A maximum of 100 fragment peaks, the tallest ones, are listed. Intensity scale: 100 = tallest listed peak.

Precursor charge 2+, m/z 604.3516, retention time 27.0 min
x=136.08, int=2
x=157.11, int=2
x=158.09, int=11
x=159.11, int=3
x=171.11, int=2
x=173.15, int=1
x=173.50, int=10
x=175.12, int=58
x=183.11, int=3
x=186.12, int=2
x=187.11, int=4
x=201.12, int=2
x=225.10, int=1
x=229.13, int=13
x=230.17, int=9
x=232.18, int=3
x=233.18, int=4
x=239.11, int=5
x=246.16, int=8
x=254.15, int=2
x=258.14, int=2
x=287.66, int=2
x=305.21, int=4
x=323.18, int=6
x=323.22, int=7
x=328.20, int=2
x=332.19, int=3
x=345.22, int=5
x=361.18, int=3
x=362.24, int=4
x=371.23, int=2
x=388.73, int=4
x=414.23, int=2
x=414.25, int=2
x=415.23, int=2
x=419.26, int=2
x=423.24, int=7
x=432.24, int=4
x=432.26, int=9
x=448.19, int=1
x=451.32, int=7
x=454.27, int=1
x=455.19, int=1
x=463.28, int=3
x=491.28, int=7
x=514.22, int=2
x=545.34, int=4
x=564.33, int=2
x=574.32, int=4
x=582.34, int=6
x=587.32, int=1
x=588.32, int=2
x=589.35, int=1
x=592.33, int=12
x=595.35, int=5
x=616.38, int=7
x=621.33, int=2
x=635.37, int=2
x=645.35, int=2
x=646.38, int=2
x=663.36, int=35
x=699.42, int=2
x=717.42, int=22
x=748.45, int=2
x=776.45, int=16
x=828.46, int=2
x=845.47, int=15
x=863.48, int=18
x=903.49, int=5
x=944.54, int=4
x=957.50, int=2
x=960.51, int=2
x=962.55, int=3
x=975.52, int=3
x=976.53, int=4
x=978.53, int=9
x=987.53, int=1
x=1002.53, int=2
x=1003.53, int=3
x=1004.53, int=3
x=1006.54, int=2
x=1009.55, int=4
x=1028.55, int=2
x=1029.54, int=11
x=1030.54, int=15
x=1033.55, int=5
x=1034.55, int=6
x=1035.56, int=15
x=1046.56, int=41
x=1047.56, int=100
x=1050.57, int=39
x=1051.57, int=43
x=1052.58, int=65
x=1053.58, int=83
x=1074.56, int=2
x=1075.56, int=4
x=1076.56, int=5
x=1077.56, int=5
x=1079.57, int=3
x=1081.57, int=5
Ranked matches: {"(+304.21)-GETALSVAR": "near certain, 99%"}
Mods: a TMTpro tag on the N-terminus
Calculated mass: 1206.6893 Da
Mass error: -0.5 ppm
Bonds covered: 8 of 8
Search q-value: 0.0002
Protein: Oxaloacetate tautomerase Fahd2a, mitochondrial (Fahd2a, B2RYW9)
Taxon: Rattus norvegicus
Interpreted peaks:
y1 175.12
b4 663.36
y7 717.42
b6 863.48
b5 776.45
b6-H2O 845.47
y2-NH3 229.13
b3 592.33
y1-NH3 158.09
y4 432.26
y2 246.16
b2 491.28
y6 616.38
y3 345.22
p-H2O++ 595.35
y5 545.34
b7-H2O 944.54
intact tag 305.21
b1 362.24
b3-H2O 574.32
b7 962.55
a2 463.28
a5 748.45
a4 635.37
b4-H2O 645.35
y4-NH3 415.23
y3-NH3 328.20
y7-H2O 699.42
y8-H2O 828.46
a3 564.33
y4-H2O 414.25
y1-H2O 157.11
int ALSV 371.23
int SVA 258.14

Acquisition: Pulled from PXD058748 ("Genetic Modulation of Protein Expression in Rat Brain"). The biological source of the sample is Rattus norvegicus. Recorded for this sample: material: whole brain. The proteins underwent trypsin digestion. Instrument = Orbitrap Fusion; fragmentation = HCD.